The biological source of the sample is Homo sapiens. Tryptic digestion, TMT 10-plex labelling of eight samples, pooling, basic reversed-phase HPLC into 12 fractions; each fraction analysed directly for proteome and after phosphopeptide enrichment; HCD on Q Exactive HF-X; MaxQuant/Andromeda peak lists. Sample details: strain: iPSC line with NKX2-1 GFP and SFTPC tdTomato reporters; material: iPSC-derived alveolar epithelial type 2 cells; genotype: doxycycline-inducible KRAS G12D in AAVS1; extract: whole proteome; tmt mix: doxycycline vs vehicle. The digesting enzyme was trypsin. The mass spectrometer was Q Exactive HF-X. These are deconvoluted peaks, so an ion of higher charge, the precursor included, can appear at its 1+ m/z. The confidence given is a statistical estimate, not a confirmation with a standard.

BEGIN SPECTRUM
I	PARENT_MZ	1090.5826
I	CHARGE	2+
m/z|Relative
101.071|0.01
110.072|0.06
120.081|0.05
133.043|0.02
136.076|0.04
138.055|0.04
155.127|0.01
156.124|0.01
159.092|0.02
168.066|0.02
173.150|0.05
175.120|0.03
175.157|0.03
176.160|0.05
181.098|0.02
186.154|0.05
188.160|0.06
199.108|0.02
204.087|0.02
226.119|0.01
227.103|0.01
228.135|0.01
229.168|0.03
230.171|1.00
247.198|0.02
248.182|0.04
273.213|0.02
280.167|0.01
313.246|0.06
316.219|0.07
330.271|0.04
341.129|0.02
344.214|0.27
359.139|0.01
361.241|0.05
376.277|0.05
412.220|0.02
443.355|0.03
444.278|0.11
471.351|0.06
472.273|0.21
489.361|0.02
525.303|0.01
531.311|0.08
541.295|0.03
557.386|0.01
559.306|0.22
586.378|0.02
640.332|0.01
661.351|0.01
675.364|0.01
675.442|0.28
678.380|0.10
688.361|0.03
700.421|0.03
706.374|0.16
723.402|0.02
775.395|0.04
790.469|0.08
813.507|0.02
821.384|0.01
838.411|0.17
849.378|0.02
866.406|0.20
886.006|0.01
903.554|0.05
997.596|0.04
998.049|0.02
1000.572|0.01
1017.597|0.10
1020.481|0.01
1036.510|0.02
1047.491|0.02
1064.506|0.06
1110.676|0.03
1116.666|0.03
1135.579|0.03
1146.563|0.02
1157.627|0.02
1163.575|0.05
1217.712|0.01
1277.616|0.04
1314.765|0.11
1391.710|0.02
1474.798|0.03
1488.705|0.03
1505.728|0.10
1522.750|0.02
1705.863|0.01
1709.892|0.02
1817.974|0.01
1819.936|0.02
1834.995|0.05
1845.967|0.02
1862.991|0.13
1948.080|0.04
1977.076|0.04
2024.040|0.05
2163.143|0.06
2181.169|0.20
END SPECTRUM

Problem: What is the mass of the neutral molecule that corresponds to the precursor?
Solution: Neutral mass = 2 × (m/z − 1.00728) = 2179.151 Da.

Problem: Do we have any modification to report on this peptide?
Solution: Yes. What should be reported: a TMT 6/10/11-plex tag on the N-terminus, carbamidomethylation on C5 and a TMT 6/10/11-plex tag on K12.

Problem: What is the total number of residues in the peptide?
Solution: Length: 14 residues.

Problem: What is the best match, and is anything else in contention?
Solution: (+229.16)-NQSFC(+57.02)PTVNLDK(+229.16)LW
ID confidence: almost certain, 99%
Lower-ranked matches: none found

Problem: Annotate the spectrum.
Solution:
| m/z | ion |
|---|---|
| 230.171 | cleaved tag |
| 675.442 | y3 |
| 344.214 | b1 |
| 559.306 | b3 |
| 472.273 | b2 |
| 866.406 | b5 |
| 838.411 | a5 |
| 706.374 | b4 |
| 1862.991 | b12 |
| 1314.765 | y9 |
| 444.278 | a2 |
| 678.380 | a4 |
| 1505.728 | b11 |
| 1017.597 | y6 |
| 790.469 | y4 |
| 531.311 | a3 |
| 316.219 | a1 |
| 1064.506 | b7 |
| 471.351 | internal-K(+229.16)L |
| 1834.995 | a12 |
| 1163.575 | b8 |
| 120.081 | Imm-F |
| 903.554 | y5 |
| 1277.616 | b9 |
| 1474.798 | y10 |
| 443.355 | internal-K(+229.16)L-CO |
| 688.361 | b4-H2O |
| 541.295 | b3-H2O |
| 1116.666 | y7 |
| 1135.579 | a8 |
| 700.421 | internal-NLDK(+229.16) |
| 1488.705 | b11-NH3 |
| 133.043 | Imm-C(cam) |
| 199.108 | internal-PT |
| 1845.967 | b12-NH3 |
| 849.378 | b5-NH3 |
| 586.378 | internal-LDK(+229.16) |
| 412.220 | internal-PTVN |
| 1036.510 | a7 |
| 341.129 | internal-C(+57.02)PT-H2O |
| 181.098 | internal-PT-H2O |
| 1819.936 | y13-NH3 |
| 159.092 | Imm-W |
| 1000.572 | y6-NH3 |
| 1217.712 | y8 |
| 640.332 | internal-PTVNLD |
| 228.135 | internal-NL |
| 359.139 | internal-C(+57.02)PT |
| 525.303 | internal-PTVNL |
| 101.071 | Imm-Q |

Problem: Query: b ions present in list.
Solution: b1, b2, b3, b4, b5, b7, b8, b9, b11 and b12.

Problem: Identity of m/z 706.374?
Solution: The peak at m/z 706.374 comes from b4, that is, the first 4 residues (NQSF), charge 1+.

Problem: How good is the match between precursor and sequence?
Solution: By calculation the m/z is 1090.5824, which means an error of +0.2 ppm.